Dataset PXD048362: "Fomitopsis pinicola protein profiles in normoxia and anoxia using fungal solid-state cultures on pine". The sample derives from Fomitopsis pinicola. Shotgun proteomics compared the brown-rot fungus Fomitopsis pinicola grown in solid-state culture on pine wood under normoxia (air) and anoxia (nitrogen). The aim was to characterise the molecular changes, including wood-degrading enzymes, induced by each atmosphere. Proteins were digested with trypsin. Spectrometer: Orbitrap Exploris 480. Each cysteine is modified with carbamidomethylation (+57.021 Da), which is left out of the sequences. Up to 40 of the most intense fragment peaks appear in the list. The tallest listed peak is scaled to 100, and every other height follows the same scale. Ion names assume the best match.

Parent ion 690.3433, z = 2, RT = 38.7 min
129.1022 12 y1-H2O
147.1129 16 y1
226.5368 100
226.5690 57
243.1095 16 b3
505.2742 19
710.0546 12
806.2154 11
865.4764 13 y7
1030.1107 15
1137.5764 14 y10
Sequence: GGQANSYDEIVVK (prob. 90%)
PTMs: none; Precursor mass error: -0.6 ppm; Backbone bonds with an ion: 3 of 12; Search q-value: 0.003; From protein: Class E vacuolar protein-sorting machinery protein HSE1 (FOMPIDRAFT_1162436, S8ECQ3); Residues whose order the peaks leave open: G1-Q3, A4-S6, Y7-V12